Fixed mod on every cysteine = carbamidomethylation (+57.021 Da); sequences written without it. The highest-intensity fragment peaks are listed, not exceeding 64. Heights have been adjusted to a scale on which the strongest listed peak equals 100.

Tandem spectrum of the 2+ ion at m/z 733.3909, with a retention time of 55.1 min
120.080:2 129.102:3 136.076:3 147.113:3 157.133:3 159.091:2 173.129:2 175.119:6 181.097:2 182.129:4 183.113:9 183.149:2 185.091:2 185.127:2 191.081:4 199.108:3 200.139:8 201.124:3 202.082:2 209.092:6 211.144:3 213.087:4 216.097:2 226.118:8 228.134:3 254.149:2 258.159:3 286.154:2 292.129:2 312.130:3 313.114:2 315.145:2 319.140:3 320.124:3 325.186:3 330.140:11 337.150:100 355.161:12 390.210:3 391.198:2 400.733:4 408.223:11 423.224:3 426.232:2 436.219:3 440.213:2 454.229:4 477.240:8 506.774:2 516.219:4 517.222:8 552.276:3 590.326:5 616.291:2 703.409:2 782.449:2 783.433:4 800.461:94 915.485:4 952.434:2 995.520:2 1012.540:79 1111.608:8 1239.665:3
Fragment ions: 173.129 -> internal-LS-CO, 175.119 -> y1, 183.113 -> internal-LS-H2O, 183.149 -> internal-PL-CO, 185.091 -> internal-PD-CO, 199.108 -> a2, 200.139 -> internal-QV-CO, 201.124 -> internal-LS, 209.092 -> b2-H2O, 211.144 -> internal-PL, 213.087 -> internal-PD, 216.097 -> internal-SQ, 226.118 -> internal-PQ, 228.134 -> internal-QV, 286.154 -> y2-NH3, 325.186 -> internal-PQV, 337.150 -> b3-H2O, 355.161 -> b3, 390.210 -> y3, 400.733 -> y7++, 423.224 -> internal-PDPL, 426.232 -> a4, 436.219 -> b4-H2O, 440.213 -> internal-QVPD, 454.229 -> b4, 477.240 -> y4, 506.774 -> y9++, 590.326 -> y5, 703.409 -> y6, 782.449 -> y7-H2O, 783.433 -> y7-NH3, 800.461 -> y7, 915.485 -> y8, 995.520 -> y9-NH3, 1012.540 -> y9, 1111.608 -> y10, 1239.665 -> y11
First choice: EPQVPDPLLSSQR (90%)
Modifications: none; Share of listed intensity explained: 82%; Bond coverage: 10 of 12; Taxon: Homo sapiens

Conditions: Sample organism: Homo sapiens. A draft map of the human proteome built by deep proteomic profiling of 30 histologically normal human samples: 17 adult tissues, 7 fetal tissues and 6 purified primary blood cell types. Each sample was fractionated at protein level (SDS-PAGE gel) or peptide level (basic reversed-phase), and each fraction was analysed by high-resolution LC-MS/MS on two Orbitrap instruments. Experimental condition: clinical group: histologically normal; time: adult; material: B cells; extract: basic reversed-phase peptide fractionation; method: basic reversed-phase fractionation, LTQ Orbitrap Elite; fraction: 02. The peptides result from digestion with trypsin. Ion dissociation was performed by HCD.